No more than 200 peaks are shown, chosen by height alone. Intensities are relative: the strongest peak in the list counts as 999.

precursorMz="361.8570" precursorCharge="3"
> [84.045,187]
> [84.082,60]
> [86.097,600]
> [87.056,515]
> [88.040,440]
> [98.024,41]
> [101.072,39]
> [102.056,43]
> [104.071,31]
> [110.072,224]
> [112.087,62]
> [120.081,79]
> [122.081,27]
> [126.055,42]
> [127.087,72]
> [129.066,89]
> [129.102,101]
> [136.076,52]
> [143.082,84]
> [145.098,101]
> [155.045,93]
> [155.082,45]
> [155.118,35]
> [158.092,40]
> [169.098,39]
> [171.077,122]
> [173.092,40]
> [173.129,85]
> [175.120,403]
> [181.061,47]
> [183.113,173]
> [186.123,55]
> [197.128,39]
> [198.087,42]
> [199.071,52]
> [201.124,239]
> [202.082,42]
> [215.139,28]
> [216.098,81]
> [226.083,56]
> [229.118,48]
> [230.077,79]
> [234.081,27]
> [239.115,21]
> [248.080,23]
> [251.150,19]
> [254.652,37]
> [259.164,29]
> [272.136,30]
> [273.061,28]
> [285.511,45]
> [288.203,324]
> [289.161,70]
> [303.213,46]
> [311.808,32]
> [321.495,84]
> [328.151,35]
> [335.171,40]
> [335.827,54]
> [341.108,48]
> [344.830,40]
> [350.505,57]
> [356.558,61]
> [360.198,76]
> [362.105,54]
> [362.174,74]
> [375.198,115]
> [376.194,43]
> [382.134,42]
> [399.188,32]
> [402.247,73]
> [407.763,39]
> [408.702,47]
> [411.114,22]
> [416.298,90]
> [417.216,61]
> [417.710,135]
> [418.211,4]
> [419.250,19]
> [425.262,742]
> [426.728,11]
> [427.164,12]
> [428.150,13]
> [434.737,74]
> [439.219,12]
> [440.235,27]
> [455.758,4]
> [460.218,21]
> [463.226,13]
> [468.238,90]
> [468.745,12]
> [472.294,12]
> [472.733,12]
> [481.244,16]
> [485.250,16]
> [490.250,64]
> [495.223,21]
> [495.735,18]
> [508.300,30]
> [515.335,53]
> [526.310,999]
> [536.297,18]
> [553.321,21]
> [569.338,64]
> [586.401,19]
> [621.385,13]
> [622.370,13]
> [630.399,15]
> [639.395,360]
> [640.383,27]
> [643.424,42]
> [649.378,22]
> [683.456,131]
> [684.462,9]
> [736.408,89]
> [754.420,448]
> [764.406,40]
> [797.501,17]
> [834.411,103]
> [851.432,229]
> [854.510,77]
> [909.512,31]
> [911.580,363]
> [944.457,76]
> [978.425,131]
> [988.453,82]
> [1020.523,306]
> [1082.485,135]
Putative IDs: {"NTNDLTHLR": "99%"}
Molecular formula: C44H74N16O16
Monoisotopic mass: 1082.5469 Da
Matched intensity: 53%
Cleavages seen: 7 of 8
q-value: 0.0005
Taxon: Homo sapiens
Measured neutral mass: 1082.549 Da
Order not fixed by the main ion series: N1-T2
Annotation:
| m/z | ion |
|---|---|
| 86.097 | L/I immonium |
| 87.056 | a1 |
| 88.040 | D immonium |
| 110.072 | H immonium |
| 112.087 | R-NH3 immonium |
| 158.092 | y1-NH3 |
| 175.120 | y1 |
| 197.128 | LT-H2O internal |
| 198.087 | b2-H2O |
| 199.071 | b2-NH3 |
| 201.124 | DL-CO internal |
| 202.082 | ND-CO internal |
| 215.139 | LT internal |
| 216.098 | b2 |
| 229.118 | DL internal |
| 230.077 | ND internal |
| 239.115 | TH internal |
| 251.150 | HL internal |
| 254.652 | y4-H2O(2+) |
| 288.203 | y2 |
| 425.262 | y3 |
| 434.737 | y7(2+) |
| 508.300 | y4-H2O |
| 526.310 | y4 |
| 621.385 | y5-H2O |
| 622.370 | y5-NH3 |
| 639.395 | y5 |
| 736.408 | y6-H2O |
| 754.420 | y6 |
| 851.432 | y7-NH3 |

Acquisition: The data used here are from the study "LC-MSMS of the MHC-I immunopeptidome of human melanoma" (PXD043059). The sample was prepared from Homo sapiens. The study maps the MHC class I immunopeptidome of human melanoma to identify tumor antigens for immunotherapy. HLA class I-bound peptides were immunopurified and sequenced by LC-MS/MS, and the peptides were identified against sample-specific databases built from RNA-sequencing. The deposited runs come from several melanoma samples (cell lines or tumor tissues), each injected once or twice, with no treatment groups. Protease digestion: not performed. The mass spectrometer used for acquisition was orbitrap.